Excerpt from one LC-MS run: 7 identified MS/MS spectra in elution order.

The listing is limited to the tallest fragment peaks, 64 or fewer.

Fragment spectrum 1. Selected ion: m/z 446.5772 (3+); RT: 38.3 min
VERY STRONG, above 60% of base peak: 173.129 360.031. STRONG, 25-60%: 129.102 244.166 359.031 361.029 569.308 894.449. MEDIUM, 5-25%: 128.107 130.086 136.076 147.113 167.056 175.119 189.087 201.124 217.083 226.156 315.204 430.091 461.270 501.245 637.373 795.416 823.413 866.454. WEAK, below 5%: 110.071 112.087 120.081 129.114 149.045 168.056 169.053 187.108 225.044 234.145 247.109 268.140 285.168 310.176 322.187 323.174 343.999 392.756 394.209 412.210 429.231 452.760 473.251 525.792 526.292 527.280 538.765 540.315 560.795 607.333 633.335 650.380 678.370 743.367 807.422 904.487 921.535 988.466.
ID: SISEQRPPQAPK (confidence 99%)
Theoretical neutral mass: 1336.7099 Da | Precursor error: -0.1 ppm | Measured neutral mass: 1336.710 Da
Interpreted peaks: 147.11 is y1, 244.17 is y2, 315.20 is y3, 540.32 is y5, 637.37 is y6, 921.54 is y8, 461.27 is y8 2+, 525.79 is y9 2+, 569.31 is y10 2+, 201.12 is b2, 129.10 is y1-H2O, 130.09 is y1-NH3, 226.16 is y2-H2O, 452.76 is y8-NH3 2+, 560.80 is y10-NH3 2+, 173.13 is a2, 323.17 is PPQ internal, 394.21 is PPQA internal, 501.25 is SEQR internal, 112.09 is immonium R-NH3, 129.11 is immonium R, 526.29 is y9 2+ isotope

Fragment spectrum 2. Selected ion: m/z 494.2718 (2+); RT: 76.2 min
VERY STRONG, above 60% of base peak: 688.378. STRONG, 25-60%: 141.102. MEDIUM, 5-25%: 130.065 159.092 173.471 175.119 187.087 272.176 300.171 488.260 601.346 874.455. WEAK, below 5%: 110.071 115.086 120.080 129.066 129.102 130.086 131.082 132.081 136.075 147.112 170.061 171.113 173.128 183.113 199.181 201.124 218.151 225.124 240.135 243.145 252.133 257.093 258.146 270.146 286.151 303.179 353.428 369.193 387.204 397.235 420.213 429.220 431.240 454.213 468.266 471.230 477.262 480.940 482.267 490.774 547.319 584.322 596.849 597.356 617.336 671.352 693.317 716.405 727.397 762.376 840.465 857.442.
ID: LWSLGQQR (confidence 99%)
Theoretical neutral mass: 986.5298 Da | Precursor error: -0.7 ppm | Measured neutral mass: 986.529 Da
Interpreted peaks: 175.12 is y1, 303.18 is y2, 431.24 is y3, 488.26 is y4, 601.35 is y5, 688.38 is y6, 874.46 is y7, 300.17 is b2, 387.20 is b3, 286.15 is y2-NH3, 471.23 is y4-NH3, 584.32 is y5-NH3, 671.35 is y6-NH3, 857.44 is y7-NH3, 429.22 is y7-NH3 2+, 369.19 is b3-H2O, 272.18 is a2, 171.11 is LG internal, 173.13 is SL-CO internal, 183.11 is SL-H2O internal, 201.12 is SL internal, 240.14 is SLG-H2O internal, 258.15 is SLG internal, 159.09 is immonium W

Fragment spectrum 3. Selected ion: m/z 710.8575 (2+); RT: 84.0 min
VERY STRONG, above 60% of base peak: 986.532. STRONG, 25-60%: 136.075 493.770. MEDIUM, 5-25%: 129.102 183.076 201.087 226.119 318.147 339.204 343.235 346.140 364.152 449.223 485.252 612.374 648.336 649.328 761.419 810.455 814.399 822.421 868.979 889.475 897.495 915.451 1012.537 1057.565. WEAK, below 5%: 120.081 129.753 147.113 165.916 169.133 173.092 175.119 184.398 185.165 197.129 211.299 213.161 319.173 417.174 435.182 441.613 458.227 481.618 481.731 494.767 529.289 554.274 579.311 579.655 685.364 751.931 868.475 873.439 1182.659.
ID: EAYAPQISLEGSR (confidence 99%)
Theoretical neutral mass: 1419.6994 Da | Precursor error: +0.7 ppm | Measured neutral mass: 1419.700 Da
Interpreted peaks: 175.12 is y1, 319.17 is y3, 648.34 is y6, 761.42 is y7, 889.48 is y8, 986.53 is y9, 493.77 is y9 2+, 1057.57 is y10, 529.29 is y10 2+, 201.09 is b2, 364.15 is b3, 485.25 is y9-NH3 2+, 183.08 is b2-H2O, 346.14 is b3-H2O, 417.17 is b4-H2O, 173.09 is a2, 226.12 is PQ internal, 339.20 is PQI internal, 136.08 is immonium Y

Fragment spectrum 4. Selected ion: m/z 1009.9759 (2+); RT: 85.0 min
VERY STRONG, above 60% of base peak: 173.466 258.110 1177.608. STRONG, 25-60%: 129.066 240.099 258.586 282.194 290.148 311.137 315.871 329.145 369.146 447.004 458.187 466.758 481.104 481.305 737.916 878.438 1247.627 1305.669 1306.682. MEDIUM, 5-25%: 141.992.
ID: EQAGEAEGAQAVTQLM(ox)VDR (confidence 90%)
Theoretical neutral mass: 2017.9375 Da | Precursor error: -0.1 ppm | Measured neutral mass: 2017.937 Da
Interpreted peaks: 290.15 is y2, 878.44 is y7, 1247.63 is y11, 258.11 is b2, 329.15 is b3, 240.10 is b2-H2O, 311.14 is b3-H2O, 369.15 is b4-NH3

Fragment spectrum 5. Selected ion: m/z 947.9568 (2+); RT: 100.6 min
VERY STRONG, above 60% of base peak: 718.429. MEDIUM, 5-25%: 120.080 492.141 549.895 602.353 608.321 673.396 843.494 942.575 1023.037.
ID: (ac)-SSNC(cm)TSTTAVAVAPLSASK (confidence 90%)
Theoretical neutral mass: 1893.8990 Da | Precursor error: +0.0 ppm | Measured neutral mass: 1893.899 Da
Interpreted peaks: 602.35 is y6, 673.40 is y7, 843.49 is y9, 942.58 is y10, 492.14 is b4

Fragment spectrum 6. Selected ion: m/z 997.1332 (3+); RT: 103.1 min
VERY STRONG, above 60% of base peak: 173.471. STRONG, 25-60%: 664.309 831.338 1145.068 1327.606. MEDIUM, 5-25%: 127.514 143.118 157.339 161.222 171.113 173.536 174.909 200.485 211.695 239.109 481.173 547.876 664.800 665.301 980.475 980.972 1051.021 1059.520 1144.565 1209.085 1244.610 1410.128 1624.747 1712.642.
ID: VADDTAEGLSAPHTPVTPGAASLC(cm)SFSSSR (confidence 90%)
Theoretical neutral mass: 2988.3771 Da | Precursor error: +0.2 ppm | Measured neutral mass: 2988.378 Da
Interpreted peaks: 831.34 is y7, 1327.61 is y13, 664.31 is y13 2+, 980.48 is y19 2+, 1059.52 is y21 2+, 1144.57 is y23 2+, 1209.09 is y24 2+, 1244.61 is y25 2+, 171.11 is b2, 143.12 is a2, 980.97 is y19 2+ isotope, 1145.07 is y23 2+ isotope

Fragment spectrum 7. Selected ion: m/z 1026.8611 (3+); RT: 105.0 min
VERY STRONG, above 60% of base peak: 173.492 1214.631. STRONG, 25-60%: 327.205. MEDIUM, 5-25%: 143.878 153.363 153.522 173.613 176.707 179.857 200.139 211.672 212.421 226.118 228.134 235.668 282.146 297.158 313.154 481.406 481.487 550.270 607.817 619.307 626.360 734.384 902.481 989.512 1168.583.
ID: NLVPTTPGESTAPAQVSTLPQSPAALSSSNR (confidence 90%)
Theoretical neutral mass: 3077.5629 Da | Precursor error: -0.5 ppm | Measured neutral mass: 3077.561 Da
Interpreted peaks: 734.38 is y7, 902.48 is y9, 989.51 is y10, 1214.63 is y12, 607.82 is y12 2+, 228.13 is b2, 327.21 is b3, 626.36 is b6, 1168.58 is b12, 550.27 is y11-H2O 2+, 200.14 is a2, 297.16 is PAQ internal, 313.15 is PQS internal

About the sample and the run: The sample is from Homo sapiens. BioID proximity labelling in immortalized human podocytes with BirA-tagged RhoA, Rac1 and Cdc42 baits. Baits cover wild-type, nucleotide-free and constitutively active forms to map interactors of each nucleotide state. Doxycycline-induced BirA-Rho GTPase, 50 uM biotin 16 h, RIPA lysis, streptavidin pulldown, gel stacking band, trypsin digestion, nanoLC 3 h gradient, Orbitrap Fusion HCD, Mascot search. The sample was digested using trypsin. The measurements were made on Orbitrap Fusion.